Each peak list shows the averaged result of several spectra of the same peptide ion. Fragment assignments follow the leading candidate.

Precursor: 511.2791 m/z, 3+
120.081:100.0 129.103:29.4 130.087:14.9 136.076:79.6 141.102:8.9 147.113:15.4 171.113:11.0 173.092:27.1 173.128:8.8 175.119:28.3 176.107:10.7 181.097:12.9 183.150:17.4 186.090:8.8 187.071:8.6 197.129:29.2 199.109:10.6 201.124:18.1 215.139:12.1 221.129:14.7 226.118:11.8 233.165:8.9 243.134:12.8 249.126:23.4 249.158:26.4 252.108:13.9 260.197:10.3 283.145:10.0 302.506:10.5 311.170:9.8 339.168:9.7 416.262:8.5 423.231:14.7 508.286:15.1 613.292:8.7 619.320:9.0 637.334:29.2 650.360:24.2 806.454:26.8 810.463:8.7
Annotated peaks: 120.081 imm(F); 175.119 y1; 423.231 y3; 613.292 b5; 637.334 y11-NH3^2; 650.360 y5; 806.454 y7
Plausible peptides:
1) QLENQLGVNLFTR, 0.90
Modified residues: none
Elemental formula: C67H110N20O21
Intensity explained: 31%
Cleavages seen: 5 of 12
Residues the ladder does not order: Q1-Q5, G7-V8, N9-L10, F11-T12

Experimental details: The sample material stems from Escherichia coli. Spectra were acquired by HCD fragmentation.